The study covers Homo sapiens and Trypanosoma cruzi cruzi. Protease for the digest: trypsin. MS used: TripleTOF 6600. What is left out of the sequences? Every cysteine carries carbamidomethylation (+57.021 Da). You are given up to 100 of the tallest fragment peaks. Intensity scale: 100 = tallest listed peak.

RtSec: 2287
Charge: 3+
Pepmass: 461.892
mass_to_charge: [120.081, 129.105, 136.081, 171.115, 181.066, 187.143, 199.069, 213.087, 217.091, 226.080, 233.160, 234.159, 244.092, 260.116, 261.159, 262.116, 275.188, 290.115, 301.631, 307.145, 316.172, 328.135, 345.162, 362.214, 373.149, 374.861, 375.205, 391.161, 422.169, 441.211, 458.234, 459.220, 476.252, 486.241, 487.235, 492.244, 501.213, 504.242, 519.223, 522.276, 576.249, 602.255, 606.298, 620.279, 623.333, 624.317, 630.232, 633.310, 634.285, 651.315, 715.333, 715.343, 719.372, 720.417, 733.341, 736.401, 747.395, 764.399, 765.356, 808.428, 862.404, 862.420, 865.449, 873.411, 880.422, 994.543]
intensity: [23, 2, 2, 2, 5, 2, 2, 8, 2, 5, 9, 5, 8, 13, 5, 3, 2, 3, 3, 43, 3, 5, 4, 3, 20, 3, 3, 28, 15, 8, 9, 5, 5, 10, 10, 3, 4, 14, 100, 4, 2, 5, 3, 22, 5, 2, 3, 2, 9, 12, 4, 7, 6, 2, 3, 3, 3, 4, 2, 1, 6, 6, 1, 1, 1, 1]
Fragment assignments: 519.223 = y4 | 307.145 = y2 | 391.161 = b3 | 120.081 = F immonium | 620.279 = y5 | 373.149 = b3-H2O | 422.169 = y3 | 504.242 = b4 | 260.116 = y4²⁺ | 651.315 = b5 | 486.241 = b4-H2O | 634.285 = b5-NH3 | 213.087 = internal PD | 244.092 = b2 | 715.343 = y6-H2O | 862.420 = y7-H2O | 476.252 = a4 | 261.159 = internal FL | 226.080 = b2-H2O | 602.255 = y5-H2O | 764.399 = b6 | 501.213 = y4-H2O | 290.115 = y2-NH3 | 733.341 = y6 | 301.631 = y5-H2O²⁺ | 375.205 = internal NFL | 262.116 = internal NF | 736.401 = a6 | 633.310 = b5-H2O | 865.449 = b7 | 880.422 = y7
Top candidate: ENFLFLTPDCK
Assignment confidence: very high
PTMs: only the fixed ones; Formula: C63H94N14O19S; Monoisotopic mass: 1382.6540 Da; Cleavages seen: 8 of 10; Protein: Kininogen-1 (KNG1, P01042); Protein positions: 209-219; Organism: Homo sapiens; Observed mass: 1382.654 Da